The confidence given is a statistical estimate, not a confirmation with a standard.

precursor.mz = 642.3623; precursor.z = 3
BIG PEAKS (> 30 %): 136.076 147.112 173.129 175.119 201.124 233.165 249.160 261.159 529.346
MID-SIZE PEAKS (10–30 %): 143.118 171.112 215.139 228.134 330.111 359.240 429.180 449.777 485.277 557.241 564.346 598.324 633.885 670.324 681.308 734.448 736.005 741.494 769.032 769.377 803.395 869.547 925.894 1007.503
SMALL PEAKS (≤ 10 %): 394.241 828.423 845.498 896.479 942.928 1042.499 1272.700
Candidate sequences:
1. IYPDPELEVQVLGLAIR (prob. 0.90)
Calculated monoisotopic mass: 1924.0670 Da; Bonds covered: 6 of 16; From protein: TNF receptor-associated factor 4 (Traf4, Q61382); Observed mass: 1924.065 Da; Residues the ladder does not order: I1-L7, E8-V9, V11-L12, G13-L14, A15-I16
Identified fragments:
y1: 175.119
y3: 359.240
y5: 529.346
y7: 741.494
y8: 869.547
b7: 828.423
a2: 249.160
internal-PDPELE: 681.308
immonium Y: 136.076

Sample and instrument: The sample was sourced from Mus musculus. Recorded for this sample: material: nuclear extract; extract: GFP-trap immunoprecipitate. The digesting enzyme was trypsin. Fragmentation by HCD; spectra measured on Q Exactive HF-X.